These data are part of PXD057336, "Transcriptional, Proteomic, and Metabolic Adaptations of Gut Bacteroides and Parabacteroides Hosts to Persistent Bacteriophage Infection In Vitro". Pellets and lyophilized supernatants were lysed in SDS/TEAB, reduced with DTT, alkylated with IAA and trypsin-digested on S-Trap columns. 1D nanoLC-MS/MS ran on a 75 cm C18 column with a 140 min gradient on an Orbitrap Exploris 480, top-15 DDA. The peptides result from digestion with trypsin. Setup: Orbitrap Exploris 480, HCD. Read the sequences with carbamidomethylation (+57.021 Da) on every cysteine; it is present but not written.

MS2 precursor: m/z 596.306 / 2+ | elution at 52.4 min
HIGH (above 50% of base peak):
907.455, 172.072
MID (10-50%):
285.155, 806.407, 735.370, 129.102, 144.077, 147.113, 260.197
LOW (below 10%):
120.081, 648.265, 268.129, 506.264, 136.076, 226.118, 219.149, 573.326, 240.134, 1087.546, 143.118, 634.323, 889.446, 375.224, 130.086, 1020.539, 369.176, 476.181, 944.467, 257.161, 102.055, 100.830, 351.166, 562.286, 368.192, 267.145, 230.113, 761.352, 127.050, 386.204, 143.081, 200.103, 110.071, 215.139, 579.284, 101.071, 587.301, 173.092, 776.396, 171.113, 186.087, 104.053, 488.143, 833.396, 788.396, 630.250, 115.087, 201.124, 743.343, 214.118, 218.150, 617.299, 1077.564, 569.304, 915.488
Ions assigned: y1 +K 147.113 | y2 +I 260.197 | y3 +D 375.224 | y4 +M 506.264 | y5 +Q 634.323 | y6 +T 735.370 | y6 2+ 368.192 | y7 +A 806.407 | y8 +T 907.455 | y9 +I 1020.539 | y10 +G 1077.564 | b2 +NG 172.072 | b3 +I 285.155 | b4 +T 386.204 | y1-H2O 129.102 | y1-NH3 130.086 | y5-NH3 617.299 | y7-H2O 788.396 | y8-H2O 889.446 | b3-H2O 267.145 | b3-NH3 268.129 | b4-NH3 369.176 | a2 144.077 | a3 257.161 | precursor-H2O 2+ 587.301 | internal GI-CO 143.118 | internal GI 171.113 | internal TA 173.092 | internal IT 215.139 | internal TQ 230.113 | internal TQMD 476.181 | imm(Q) 101.071 | imm(M) 104.053
Top hit: NGITATQMDIK (99%)
Mods: none
Calculated monoisotopic mass: 1190.5965 Da
Share of listed intensity explained: 76%
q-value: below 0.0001
From protein: Polyribonucleotide nucleotidyltransferase (pnp, A0A6N2RIY3)
Residues: 504-514